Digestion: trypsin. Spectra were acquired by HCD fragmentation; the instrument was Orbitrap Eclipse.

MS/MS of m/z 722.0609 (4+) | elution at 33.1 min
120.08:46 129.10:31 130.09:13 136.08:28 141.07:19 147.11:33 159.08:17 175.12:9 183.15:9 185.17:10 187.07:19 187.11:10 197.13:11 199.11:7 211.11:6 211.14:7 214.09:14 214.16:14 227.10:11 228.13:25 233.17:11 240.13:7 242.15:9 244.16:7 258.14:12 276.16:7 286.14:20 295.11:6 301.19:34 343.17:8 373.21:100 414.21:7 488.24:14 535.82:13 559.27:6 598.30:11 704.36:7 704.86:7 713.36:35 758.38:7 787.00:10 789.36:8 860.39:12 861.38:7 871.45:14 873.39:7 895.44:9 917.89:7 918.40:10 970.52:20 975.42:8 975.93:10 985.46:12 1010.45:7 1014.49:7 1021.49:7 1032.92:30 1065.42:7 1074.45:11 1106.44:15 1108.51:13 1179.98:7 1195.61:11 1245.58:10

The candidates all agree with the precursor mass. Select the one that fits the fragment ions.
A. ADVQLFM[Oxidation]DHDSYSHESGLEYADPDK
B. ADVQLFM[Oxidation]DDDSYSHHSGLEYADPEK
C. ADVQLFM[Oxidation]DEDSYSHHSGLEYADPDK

Best fit: B
b and y ions with a match: 9 for A, 19 for B and 9 for C.

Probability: 0.99
What each peak is: Imm-F (120.08); y1-H2O (129.10); y1-NH3 (130.09); Imm-Y (136.08); y1 (147.11); a2 (159.08); b2 (187.07); y3^2 (187.11); internal PE-CO (199.11); internal QL-CO (214.16); internal PE (227.10); internal VQ (228.13); internal QL (242.15); a3 (258.14); y2 (276.16); b3 (286.14); internal FM[Oxidation] (295.11); y3 (373.21); b4 (414.21); y4 (488.24); y5 (559.27); y20^3 (787.00); y15^2 (860.39); y16^2 (917.89); b8-H2O (918.40); y17^2 (975.42); y17^2 isotope (975.93); y9 (1021.49); y18^2 (1032.92); y19^2 (1106.44); y10 (1108.51); y20^2 (1179.98); y11 (1245.58)